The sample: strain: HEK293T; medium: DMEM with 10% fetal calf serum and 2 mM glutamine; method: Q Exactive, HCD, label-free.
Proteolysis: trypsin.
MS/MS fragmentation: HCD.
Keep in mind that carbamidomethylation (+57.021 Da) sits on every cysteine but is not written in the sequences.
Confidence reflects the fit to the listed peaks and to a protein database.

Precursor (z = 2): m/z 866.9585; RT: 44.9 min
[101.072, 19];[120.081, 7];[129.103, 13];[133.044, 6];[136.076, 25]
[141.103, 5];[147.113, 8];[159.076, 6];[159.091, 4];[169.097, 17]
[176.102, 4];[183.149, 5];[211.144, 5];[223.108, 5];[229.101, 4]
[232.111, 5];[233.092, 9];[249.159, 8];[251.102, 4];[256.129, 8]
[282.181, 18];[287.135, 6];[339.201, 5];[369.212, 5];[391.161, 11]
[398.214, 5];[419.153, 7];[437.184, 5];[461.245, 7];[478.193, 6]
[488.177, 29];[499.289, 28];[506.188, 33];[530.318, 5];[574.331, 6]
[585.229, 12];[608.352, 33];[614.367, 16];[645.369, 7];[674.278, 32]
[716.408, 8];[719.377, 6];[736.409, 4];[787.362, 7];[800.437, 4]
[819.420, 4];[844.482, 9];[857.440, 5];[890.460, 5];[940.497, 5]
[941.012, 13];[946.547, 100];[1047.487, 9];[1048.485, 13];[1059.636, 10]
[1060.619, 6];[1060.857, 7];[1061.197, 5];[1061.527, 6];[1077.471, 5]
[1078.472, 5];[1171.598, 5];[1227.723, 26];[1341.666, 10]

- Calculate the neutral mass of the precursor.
  (m/z − 1.00728) × 2 = 1731.902 Da.

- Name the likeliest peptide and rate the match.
  [-17.0265]-QGSYSPALPLQPLGGHK (prob. 0.99)

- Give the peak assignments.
  147.11,y1 +K
398.21,y4 +GGH
608.35,y6 +PL
736.41,y7 +Q
946.55,y9 +PL
1059.64,y10 +L
530.32,y10²⁺
1227.72,y12 +PA
614.37,y12²⁺
419.15,b4
506.19,b5 +S
674.28,b7 +PA
787.36,b8 +L
129.10,y1-H2O
719.38,y7-NH3
488.18,b5-H2O
585.23,b6-H2O
391.16,a4
478.19,a5
141.10,int PA-CO
169.10,int PA
183.15,int LP-CO
211.14,int LP
223.11,int SY-CO
233.09,int SY-H2O
251.10,int SY
256.13,int SPA
282.18,int PAL
339.20,int PLQ
369.21,int SPAL
101.07,immonium Q
136.08,immonium Y
Probable co-eluting peptide: KIYCVACQELDSDVDKDNPALNAQAALSQAR/4 at m/z 866.67, with y4 461.25, y5 574.33, y6 645.37, y7 716.41